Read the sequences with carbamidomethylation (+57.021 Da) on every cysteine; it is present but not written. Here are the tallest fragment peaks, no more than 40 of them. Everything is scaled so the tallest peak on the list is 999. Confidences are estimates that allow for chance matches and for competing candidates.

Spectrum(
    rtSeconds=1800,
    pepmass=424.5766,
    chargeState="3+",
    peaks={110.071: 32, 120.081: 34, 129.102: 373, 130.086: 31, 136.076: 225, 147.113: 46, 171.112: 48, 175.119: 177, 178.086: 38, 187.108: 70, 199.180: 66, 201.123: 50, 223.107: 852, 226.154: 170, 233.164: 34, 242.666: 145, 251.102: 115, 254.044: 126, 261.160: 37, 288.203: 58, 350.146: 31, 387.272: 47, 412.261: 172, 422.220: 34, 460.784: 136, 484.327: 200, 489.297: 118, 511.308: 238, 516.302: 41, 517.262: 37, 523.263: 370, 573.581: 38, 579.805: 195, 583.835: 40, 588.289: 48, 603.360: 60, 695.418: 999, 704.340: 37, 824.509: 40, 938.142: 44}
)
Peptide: SYTPKPNPVIR
Chance of being right: 99%
Theoretical neutral mass: 1270.7034 Da
Precursor mass error: +3.6 ppm
Intensity explained: 63%
Bond coverage: 8 of 10
Measured neutral mass: 1270.708 Da
Assignments: {"imm(Y)": 136.076, "y1": 175.119, "a2": 223.107, "internal-PK": 226.154, "y4^2+": 242.666, "b2": 251.102, "y2": 288.203, "y3": 387.272, "y7^2+": 412.261, "y8^2+": 460.784, "y4": 484.327, "y9^2+": 511.308, "y10-H2O^2+": 583.835, "y6": 695.418}

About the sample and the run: The sample analysed here came from Homo sapiens. The protease here was trypsin. Peptide fragmentation: HCD.